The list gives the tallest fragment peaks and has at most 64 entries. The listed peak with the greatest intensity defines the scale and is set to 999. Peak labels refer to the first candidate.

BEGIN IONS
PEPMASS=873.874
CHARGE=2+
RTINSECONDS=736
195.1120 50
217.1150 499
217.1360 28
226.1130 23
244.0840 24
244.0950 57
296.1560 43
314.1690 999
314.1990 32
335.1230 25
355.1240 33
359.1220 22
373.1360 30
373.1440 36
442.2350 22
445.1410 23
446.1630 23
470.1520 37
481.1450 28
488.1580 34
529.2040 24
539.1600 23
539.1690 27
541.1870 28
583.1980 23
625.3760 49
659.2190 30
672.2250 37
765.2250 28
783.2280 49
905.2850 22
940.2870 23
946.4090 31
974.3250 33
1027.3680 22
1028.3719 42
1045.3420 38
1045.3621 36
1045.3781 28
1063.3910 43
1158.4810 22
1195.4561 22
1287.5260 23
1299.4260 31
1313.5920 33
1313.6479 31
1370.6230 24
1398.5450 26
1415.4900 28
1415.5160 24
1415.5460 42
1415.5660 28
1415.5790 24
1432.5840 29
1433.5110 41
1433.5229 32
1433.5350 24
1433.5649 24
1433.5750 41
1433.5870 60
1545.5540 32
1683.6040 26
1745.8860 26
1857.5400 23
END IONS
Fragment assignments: 217.1150 = y(2) +PT; 314.1690 = y(3) +P; 442.2350 = y(4) +Q; 244.0950 = b(2) +NE; 373.1360 = b(3) +E; 488.1580 = b(4) +D; 905.2850 = b(8); 1063.3910 = b(10) +SA; 1433.5649 = b(13) +IEQ; 296.1560 = y(3)-H2O; 355.1240 = b(3)-H2O; 470.1520 = b(4)-H2O; 672.2250 = b(6)-NH3; 974.3250 = b(9)-H2O; 1045.3781 = b(10)-H2O; 1158.4810 = b(11)-H2O; 1287.5260 = b(12)-H2O; 1415.5460 = b(13)-H2O; 195.1120 = internal PP; 359.1220 = internal EDN
Putative peptide: NEEDNSESSAIEQPPT - 0.99
Molecular formula: C69H107N19O34
Calculated monoisotopic mass: 1745.7228 Da
Intensity explained: 61%
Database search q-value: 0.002
Taxon: Homo sapiens
Observed mass: 1745.733 Da

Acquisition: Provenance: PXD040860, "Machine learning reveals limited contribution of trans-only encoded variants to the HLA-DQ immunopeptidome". The sample was sourced from Homo sapiens. Enzyme: none (no digestion step). For these measurements the instrument was TripleTOF 5600.